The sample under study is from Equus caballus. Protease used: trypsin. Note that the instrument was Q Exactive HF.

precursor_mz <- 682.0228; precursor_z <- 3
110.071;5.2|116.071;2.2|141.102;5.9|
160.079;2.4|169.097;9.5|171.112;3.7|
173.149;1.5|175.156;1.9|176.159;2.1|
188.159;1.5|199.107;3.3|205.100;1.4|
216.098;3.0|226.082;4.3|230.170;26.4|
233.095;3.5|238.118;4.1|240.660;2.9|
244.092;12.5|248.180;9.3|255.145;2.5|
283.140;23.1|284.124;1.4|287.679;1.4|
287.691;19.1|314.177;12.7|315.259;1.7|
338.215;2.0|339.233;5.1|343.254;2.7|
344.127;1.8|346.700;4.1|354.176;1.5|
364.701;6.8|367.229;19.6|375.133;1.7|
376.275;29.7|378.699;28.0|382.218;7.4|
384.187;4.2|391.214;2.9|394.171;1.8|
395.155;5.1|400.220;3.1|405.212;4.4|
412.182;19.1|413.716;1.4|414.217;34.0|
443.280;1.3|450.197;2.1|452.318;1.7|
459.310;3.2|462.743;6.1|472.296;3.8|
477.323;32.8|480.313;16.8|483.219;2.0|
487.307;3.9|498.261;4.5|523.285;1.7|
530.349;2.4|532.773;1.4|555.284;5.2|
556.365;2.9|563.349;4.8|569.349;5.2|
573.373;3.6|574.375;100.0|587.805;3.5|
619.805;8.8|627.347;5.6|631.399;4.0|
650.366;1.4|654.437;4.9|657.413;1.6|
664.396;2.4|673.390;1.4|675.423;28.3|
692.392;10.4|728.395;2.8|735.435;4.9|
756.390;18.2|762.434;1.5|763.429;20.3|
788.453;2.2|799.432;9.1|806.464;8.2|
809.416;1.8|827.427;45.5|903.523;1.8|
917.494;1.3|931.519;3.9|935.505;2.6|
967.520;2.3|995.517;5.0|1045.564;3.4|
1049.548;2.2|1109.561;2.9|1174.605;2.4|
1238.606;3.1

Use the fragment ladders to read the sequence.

Since the precursor at m/z 682.0228 has charge 3+, its neutral mass is 2043.047 Da.

From the C-terminus, the y series, with water plus one proton (19.018) as its origin:
y1 376.275: +357.257 = K(+229.16)
y2 477.323: +101.048 = T
y3 574.375: +97.052 = P
y4 675.423: +101.048 = T
y5 806.464: +131.041 = M
y6 935.505: +129.041 = E
y7 1049.548: +114.043 = N
Delta (MH+ - last y): 994.51 = residues left unassigned

Reading from the N-terminal end, the b series starts at a proton (1.007):
b1 367.229: +366.222 = H with the terminal +229.16
b2 480.313: +113.084 = L/I
b3 627.347: +147.034 = M(+15.99)
b4 756.390: +129.043 = E
b5 827.427: +71.037 = A
b7 995.517: +168.090 = maybe A + P; order not shown
b8 1109.561: +114.044 = N
b9 1238.606: +129.045 = E

These steps get as far as (tmt)-HLM(ox)EA(168.090 Da)NEMTPTK(tmt), leaving the gaps open. I and L are not distinguished.

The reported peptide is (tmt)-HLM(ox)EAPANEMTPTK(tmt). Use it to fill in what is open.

- PA: calculated 168.090, observed 168.090
The peptide's calculated mass is 2043.053 Da.

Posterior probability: 99%
Fragment assignments:
imm H	110.071
AP-28 internal	141.102
AP internal	169.097
TP-28 internal	171.112
TP internal	199.107
MT-28 internal	205.100
NE-28 internal	216.098
NE-18 internal	226.082
cleaved tag	230.170
MT internal	233.095
b2(2+)	240.660
NE internal	244.092
PAN internal	283.140
y3(2+)	287.691
b3(2+)	314.177
y4(2+)	338.215
a1	339.233
APAN internal	354.176
b1	367.229
NEM internal	375.133
y1	376.275
b4(2+)	378.699
b5-18(2+)	405.212
PANE internal	412.182
b5(2+)	414.217
a2	452.318
y2-18	459.310
b6(2+)	462.743
y2	477.323
b2	480.313
b7(2+)	498.261
b8(2+)	555.284
y3-18	556.365
b3-64	563.349
y3	574.375
b9(2+)	619.805
b3	627.347
y4-18	657.413
y4	675.423
b4-64	692.392
a4	728.395
b4	756.390
b5-64	763.429
y5-18	788.453
a5	799.432
y5	806.464
b5-18	809.416
b5	827.427
y6-18	917.494
b7-64	931.519
y6	935.505
a7	967.520
b7	995.517
b8-64	1045.564
y7	1049.548
b8	1109.561
b9-64	1174.605
b9	1238.606